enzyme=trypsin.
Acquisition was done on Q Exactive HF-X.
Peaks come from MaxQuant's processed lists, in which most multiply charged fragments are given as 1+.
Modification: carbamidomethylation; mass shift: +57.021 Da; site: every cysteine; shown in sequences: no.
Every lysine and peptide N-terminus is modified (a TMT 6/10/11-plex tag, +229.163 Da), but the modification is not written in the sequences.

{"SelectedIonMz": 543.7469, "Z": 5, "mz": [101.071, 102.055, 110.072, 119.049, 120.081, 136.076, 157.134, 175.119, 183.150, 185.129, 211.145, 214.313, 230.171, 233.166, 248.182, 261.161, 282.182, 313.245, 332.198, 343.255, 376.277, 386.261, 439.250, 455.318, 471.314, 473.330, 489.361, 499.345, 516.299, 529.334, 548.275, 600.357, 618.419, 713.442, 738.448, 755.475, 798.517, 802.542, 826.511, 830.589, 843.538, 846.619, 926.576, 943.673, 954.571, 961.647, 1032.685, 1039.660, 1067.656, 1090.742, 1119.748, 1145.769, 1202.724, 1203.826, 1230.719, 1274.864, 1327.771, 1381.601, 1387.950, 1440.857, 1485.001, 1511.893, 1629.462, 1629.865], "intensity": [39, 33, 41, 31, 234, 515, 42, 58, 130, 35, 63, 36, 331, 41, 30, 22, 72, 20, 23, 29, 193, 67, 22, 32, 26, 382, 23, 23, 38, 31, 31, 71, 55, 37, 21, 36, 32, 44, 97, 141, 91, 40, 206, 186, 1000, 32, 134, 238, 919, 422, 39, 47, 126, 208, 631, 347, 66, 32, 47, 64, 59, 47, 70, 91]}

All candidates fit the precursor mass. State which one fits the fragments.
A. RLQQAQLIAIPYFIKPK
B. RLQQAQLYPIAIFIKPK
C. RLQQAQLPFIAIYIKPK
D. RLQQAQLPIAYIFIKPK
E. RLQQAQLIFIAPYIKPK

Candidate B. Per candidate, the matched b and y ions number 9 for A, 17 for B, 8 for C, 11 for D and 8 for E.

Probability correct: 0.99
Labelled peaks: imm Q at 101.071 | imm F at 120.081 | imm Y at 136.076 | internal IA-CO at 157.134 | internal PI-CO at 183.150 | internal IA at 185.129 | internal PI at 211.145 | whole tag at 230.171 | internal IF-CO at 233.166 | internal IF at 261.161 | internal PIA at 282.182 | internal AIF at 332.198 | y1 at 376.277 | y2-H2O at 455.318 | y2 at 473.330 | internal FIK at 618.419 | b4-NH3 at 738.448 | b4 at 755.475 | a5 at 798.517 | b5 at 826.511 | y3 at 830.589 | a6 at 926.576 | y4 at 943.673 | b6 at 954.571 | a7 at 1039.660 | b7 at 1067.656 | y5 at 1090.742 | a8 at 1202.724 | y6 at 1203.826 | b8 at 1230.719 | y7 at 1274.864 | b9 at 1327.771 | y8 at 1387.950 | b10 at 1440.857 | y9 at 1485.001 | b11 at 1511.893